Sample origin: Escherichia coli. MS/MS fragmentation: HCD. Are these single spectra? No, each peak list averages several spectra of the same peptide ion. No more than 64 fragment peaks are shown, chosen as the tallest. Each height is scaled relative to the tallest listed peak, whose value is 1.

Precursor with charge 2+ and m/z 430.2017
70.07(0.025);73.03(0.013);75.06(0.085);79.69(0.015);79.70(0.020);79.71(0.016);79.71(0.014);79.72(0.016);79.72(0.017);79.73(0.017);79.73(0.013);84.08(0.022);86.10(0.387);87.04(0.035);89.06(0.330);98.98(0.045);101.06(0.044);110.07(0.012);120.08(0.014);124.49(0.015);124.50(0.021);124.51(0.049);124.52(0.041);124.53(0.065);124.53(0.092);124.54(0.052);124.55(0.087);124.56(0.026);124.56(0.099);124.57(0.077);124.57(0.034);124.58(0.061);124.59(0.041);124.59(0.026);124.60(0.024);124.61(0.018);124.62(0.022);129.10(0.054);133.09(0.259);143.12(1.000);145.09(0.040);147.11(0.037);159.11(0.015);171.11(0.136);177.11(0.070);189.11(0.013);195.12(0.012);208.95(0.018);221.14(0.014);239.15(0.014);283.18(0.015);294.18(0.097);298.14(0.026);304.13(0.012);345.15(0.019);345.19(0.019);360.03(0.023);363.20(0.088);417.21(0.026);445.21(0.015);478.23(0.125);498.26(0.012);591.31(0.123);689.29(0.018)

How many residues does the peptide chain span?
Residues: 7.

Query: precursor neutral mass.
The expression (m/z − 1.00728) × 2 evaluates to 858.389 Da.

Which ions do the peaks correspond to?
ion	m/z
y1	147.11
y2	294.18
y5	689.29
y5^2+	345.15
b2	171.11
y1-H2O	129.10
y3-H3PO4	363.20
y4-H3PO4	478.23
y5-H3PO4	591.31
a2	143.12
imm K-NH3	84.08
imm L/I	86.10
imm F	120.08

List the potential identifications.
GILDS[+79.9663]FK
Certainty: confident